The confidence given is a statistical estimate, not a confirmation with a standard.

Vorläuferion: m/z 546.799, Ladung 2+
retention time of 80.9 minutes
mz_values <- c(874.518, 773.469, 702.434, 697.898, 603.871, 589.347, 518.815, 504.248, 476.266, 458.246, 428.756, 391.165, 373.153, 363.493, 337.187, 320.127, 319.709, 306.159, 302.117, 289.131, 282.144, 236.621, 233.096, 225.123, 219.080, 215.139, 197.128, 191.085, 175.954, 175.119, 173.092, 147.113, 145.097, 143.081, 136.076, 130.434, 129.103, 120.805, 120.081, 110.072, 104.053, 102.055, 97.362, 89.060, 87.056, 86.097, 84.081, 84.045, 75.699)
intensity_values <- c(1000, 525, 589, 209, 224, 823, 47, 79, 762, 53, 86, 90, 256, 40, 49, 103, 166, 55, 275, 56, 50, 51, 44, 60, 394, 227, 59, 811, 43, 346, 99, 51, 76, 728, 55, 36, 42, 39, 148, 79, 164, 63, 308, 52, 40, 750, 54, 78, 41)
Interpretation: SMTALIGLMR
Estimated probability: 99%
Formula: C46H85N13O13S2; Calculated monoisotopic mass: 1091.5831 Da; Explained intensity: 70%; Source protein: Penicillin amidase (Pden_4002, A1B974); Order taken from the database: S1-M2, G7-L8
Fragment ions: {"874.518": "y8", "589.347": "y5", "191.085": "a2", "476.266": "y4", "86.097": "imm(L/I)", "702.434": "y6", "773.469": "y7", "219.080": "b2", "175.119": "y1", "302.117": "b3-H2O", "373.153": "b4-H2O", "104.053": "imm(M)", "320.127": "b3", "173.092": "int. TA", "391.165": "b4", "428.756": "y8-H2O 2+", "504.248": "b5", "145.097": "int. TA-CO", "289.131": "y2-NH3", "306.159": "y2", "233.096": "int. MT"}

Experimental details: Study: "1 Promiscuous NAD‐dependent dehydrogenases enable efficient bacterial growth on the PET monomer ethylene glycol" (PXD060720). The biological source of the sample is Paracoccus denitrificans SD1. Sample details: material: cells. The peptides come from proteins digested with trypsin. Instrument: Orbitrap Exploris 480; fragmentation: HCD.